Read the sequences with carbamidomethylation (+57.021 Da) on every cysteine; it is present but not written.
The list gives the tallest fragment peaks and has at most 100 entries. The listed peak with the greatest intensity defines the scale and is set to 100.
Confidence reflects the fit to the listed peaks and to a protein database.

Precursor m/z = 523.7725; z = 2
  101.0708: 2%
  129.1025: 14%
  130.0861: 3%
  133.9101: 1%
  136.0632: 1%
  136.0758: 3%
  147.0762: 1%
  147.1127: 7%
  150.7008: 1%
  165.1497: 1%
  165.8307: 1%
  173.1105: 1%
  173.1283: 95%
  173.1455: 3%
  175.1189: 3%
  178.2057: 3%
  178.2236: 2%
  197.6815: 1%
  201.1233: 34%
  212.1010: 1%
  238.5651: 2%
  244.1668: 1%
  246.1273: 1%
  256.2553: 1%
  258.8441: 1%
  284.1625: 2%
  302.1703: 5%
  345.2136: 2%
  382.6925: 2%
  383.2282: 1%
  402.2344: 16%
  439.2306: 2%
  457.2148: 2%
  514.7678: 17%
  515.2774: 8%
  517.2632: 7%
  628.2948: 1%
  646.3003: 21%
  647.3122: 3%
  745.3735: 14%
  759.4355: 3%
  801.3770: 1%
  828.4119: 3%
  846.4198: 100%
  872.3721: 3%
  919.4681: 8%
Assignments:
y1: 147.1127
y3: 345.2136
y4: 402.2344
y5: 517.2632
y6: 646.3003
y7: 745.3735
y8: 846.4198
b2: 201.1233
b3: 302.1703
y1-18: 129.1025
y1-17: 130.0861
y6-18: 628.2948
y8-18: 828.4119
b3-18: 284.1625
b4-18: 383.2282
a2: 173.1283
precursor-18^2+: 514.7678
Interpretation: TVTVEDGPTK - very strong, 99%
Elemental formula: C44H75N11O18 | Mass error: +1.2 ppm | Intensity explained: 84% | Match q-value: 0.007

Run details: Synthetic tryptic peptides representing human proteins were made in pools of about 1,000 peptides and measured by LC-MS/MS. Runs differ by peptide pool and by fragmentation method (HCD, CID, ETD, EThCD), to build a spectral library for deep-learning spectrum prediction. Conditions of this sample: run type: standard; material: synthetic tryptic peptide pool. Note that the data were acquired on Orbitrap Fusion ETD with HCD fragmentation. The sample consists of synthetic peptides.